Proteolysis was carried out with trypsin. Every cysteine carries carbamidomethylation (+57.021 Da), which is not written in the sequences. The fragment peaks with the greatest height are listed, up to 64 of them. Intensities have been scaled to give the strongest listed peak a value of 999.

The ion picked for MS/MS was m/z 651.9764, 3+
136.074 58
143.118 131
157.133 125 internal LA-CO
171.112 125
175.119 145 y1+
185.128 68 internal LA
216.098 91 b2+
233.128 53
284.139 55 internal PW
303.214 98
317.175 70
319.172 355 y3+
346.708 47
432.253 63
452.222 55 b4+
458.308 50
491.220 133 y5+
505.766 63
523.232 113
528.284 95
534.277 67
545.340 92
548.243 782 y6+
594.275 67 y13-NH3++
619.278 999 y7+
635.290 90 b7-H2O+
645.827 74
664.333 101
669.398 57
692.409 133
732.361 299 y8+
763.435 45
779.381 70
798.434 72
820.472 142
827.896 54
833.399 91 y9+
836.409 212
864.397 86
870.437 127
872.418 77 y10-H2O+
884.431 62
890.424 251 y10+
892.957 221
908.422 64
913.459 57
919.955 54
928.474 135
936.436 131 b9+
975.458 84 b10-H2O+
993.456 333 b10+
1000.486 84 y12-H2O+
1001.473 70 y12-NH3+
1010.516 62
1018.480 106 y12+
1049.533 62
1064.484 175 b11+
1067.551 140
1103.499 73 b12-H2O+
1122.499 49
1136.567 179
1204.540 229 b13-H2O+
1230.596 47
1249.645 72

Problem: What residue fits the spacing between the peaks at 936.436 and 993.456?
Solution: The separation is 57.020, consistent with glycine (G) at residue mass 57.021.

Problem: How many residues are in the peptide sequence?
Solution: 21 residues.

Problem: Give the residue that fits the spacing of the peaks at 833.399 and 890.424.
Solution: Difference 57.025, in line with glycine (G) (residue mass 57.021).

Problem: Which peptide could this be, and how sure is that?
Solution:
#1 SQVHGGSPWGAGTLAGGDGSR (near certain, 99%)

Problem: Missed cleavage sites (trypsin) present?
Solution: Count: 0.

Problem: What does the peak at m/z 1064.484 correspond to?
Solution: The peak at m/z 1064.484 is the ion b11+, which here means the first 11 residues (SQVHGGSPWGA), charge 1+.